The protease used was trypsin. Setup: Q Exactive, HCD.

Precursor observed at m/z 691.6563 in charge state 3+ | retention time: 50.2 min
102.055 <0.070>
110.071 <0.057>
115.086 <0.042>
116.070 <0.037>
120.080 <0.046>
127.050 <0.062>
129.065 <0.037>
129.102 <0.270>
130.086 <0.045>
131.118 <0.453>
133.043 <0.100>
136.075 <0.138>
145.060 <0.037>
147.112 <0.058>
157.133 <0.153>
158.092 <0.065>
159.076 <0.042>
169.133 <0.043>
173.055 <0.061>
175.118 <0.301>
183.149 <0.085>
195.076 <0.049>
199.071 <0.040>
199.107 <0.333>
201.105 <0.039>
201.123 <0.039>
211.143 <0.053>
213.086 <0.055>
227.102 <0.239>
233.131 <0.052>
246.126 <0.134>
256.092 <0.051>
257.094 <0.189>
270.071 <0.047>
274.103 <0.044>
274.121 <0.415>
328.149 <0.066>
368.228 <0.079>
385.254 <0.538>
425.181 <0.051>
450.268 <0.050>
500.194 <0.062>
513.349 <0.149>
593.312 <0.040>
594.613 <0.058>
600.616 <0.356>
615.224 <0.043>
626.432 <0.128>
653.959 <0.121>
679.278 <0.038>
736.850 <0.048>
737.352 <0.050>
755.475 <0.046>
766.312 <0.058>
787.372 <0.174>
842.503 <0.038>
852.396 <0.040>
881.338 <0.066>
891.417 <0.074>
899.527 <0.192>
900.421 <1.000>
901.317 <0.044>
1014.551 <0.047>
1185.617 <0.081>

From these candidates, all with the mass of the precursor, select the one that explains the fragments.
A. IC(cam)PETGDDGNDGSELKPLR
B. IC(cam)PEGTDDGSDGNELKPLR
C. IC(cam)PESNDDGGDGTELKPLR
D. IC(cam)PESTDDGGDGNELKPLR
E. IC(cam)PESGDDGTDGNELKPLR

It's A: IC(cam)PETGDDGNDGSELKPLR. Matched b and y ions: 15 for A, 10 for B, 8 for C, 8 for D and 8 for E.

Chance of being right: 99%
Interpreted peaks:
- y1, 175.118
- y3, 385.254
- y4, 513.349
- y5, 626.432
- y6, 755.475
- y7, 842.503
- y8, 899.527
- y8++, 450.268
- y9, 1014.551
- y11, 1185.617
- y11++, 593.312
- y14++, 736.850
- y15++, 787.372
- y17++, 900.421
- y17+++, 600.616
- y18+++, 653.959
- b2, 274.121
- y1-NH3, 158.092
- y3-NH3, 368.228
- y17-H2O++, 891.417
- a2, 246.126
- internal-GS-H2O, 127.050
- internal-GS, 145.060
- internal-TG, 159.076
- internal-GD, 173.055
- internal-PL-CO, 183.149
- internal-PE-CO, 199.107
- internal-PL, 211.143
- internal-PE, 227.102
- internal-TGD-H2O, 256.092
- internal-TGD, 274.103
- internal-PET, 328.149
- internal-PETGD, 500.194
- internal-PETGDD, 615.224
- immonium E, 102.055
- immonium C(cam), 133.043
- y14++ 13C, 737.352